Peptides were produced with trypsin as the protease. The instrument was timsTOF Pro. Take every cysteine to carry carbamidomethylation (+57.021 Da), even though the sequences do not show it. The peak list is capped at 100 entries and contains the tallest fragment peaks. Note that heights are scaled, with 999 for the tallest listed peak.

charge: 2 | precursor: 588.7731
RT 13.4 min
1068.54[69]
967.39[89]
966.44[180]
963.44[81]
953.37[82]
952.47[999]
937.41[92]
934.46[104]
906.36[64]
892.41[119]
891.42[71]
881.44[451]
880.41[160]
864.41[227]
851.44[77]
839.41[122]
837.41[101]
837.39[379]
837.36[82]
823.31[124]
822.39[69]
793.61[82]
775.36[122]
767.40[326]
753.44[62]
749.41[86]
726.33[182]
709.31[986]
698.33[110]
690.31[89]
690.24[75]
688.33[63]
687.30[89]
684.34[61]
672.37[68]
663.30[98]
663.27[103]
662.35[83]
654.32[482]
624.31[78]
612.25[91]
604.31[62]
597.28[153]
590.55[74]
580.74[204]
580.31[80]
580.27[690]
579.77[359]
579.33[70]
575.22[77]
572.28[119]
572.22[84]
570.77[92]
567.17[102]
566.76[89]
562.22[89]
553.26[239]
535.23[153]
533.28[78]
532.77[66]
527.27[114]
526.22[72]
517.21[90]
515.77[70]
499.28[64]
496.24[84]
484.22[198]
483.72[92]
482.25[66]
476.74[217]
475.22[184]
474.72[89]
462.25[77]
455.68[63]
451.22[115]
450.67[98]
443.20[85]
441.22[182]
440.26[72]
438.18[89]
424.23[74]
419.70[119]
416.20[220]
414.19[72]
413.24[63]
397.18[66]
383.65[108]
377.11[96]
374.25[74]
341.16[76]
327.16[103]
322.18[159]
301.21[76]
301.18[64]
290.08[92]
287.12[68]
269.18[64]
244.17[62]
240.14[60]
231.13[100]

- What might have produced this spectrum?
  [Gln->pyro-Glu]-QVEKEEEFR - 0.99

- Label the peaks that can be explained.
  709.31 is y5, 580.27 is y4, 837.39 is y6, 579.77 is precursor-H2O++, 726.33 is b6, 966.44 is y7, 322.18 is y2, 597.28 is b5, 451.22 is y3, 483.72 is y7++, 474.72 is y7-H2O++, 837.36 is b7-H2O

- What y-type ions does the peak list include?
  y2, y3, y4, y5, y6 and y7.

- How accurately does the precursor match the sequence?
  The m/z should be 588.7802 in theory, so the error is -12.1 ppm.

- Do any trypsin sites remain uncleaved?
  Total missed: 1 (after K4).

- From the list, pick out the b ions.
  b5 and b6.